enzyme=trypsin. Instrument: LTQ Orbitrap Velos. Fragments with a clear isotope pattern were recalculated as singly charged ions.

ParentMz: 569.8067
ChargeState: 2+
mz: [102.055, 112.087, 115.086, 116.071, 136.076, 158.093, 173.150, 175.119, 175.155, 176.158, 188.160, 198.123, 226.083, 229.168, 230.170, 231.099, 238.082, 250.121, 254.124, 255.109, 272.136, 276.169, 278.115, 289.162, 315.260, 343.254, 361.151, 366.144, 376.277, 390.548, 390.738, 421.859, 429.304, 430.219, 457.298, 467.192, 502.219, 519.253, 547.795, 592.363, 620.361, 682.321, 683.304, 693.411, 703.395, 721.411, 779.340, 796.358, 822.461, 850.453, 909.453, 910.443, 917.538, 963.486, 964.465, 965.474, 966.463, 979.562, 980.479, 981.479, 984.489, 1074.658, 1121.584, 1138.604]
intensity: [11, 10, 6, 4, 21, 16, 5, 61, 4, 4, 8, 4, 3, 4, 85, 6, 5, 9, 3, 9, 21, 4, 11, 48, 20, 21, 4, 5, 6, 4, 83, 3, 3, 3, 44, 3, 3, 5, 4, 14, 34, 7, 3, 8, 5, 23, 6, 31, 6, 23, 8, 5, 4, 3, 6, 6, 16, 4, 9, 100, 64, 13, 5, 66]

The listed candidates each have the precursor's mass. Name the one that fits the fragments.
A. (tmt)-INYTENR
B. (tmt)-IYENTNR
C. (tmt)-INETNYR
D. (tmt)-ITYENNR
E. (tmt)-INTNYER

It's A: (tmt)-INYTENR. Matches among the b and y ions: 10 for A, 5 for B, 5 for C, 5 for D and 5 for E.

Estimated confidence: 0.99
Identified fragments: 175.119 y1+, 289.162 y2+, 519.253 y4+, 682.321 y5+, 796.358 y6+, 343.254 b1+, 457.298 b2+, 620.361 b3+, 721.411 b4+, 850.453 b5+, 158.093 y1-NH3+, 272.136 y2-NH3+, 779.340 y6-NH3+, 703.395 b4-H2O+, 315.260 a1+, 429.304 a2+, 592.363 a3+, 693.411 a4+, 822.461 a5+, 1138.604 precursor+, 102.055 immonium E, 112.087 immonium R-NH3, 136.076 immonium Y, 230.170 whole tag